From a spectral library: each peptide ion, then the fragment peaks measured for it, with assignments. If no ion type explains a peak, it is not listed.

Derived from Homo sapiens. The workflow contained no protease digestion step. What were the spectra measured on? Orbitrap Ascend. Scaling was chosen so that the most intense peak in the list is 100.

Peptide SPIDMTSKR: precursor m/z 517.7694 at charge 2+
157.097 8 a2
175.119 4 y1
185.092 4 b2
298.177 1 b3
326.172 1 internal PID
390.247 1 y3
413.203 3 b4
491.294 5 y4
622.336 11 y5
720.341 1 y6-NH3
737.362 30 y6
850.447 22 y7
947.499 22 y8
1034.530 100 precursor
Chance of being right: 0.99

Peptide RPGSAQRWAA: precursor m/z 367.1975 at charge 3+
112.087 5 R-NH3 immonium
159.092 11 W immonium
254.162 17 b2
293.172 5 b3-H2O
311.183 12 b3
343.187 8 internal RW
370.220 8 a4
380.204 26 b4-H2O
398.216 25 b4
497.259 9 b9-NH3++
503.274 20 y4
597.311 7 b6
614.301 6 y5-NH3
631.332 32 y5
702.370 5 y6
725.417 18 a7
736.384 17 b7-NH3
753.411 100 b7
911.496 20 a8
939.494 48 b8
982.534 79 a9
1010.529 32 b9
Chance of being right: 0.99

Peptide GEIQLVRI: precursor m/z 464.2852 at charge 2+
159.077 17 a2
187.071 12 b2
242.150 11 internal IQ
288.205 13 y2
300.155 3 b3
387.271 28 y3
497.320 4 internal QLVR
500.356 60 y4
611.384 22 y5-NH3
628.415 100 y5
741.499 45 y6
796.467 4 b7
Chance of being right: 0.99

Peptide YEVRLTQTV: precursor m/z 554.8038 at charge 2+
118.086 9 y1
136.076 77 Y immonium
201.124 10 y2-H2O
219.134 29 y2
265.118 27 a2
293.114 25 b2
436.734 7 b7-H2O++
548.283 12 b4
661.369 10 b5
717.427 10 y6
744.404 9 b6-H2O
762.416 29 b6
816.494 32 y7
862.479 17 a7
890.474 100 b7
945.541 13 y8
963.529 5 a8
973.508 27 b8-H2O
991.529 43 b8
Chance of being right: 0.99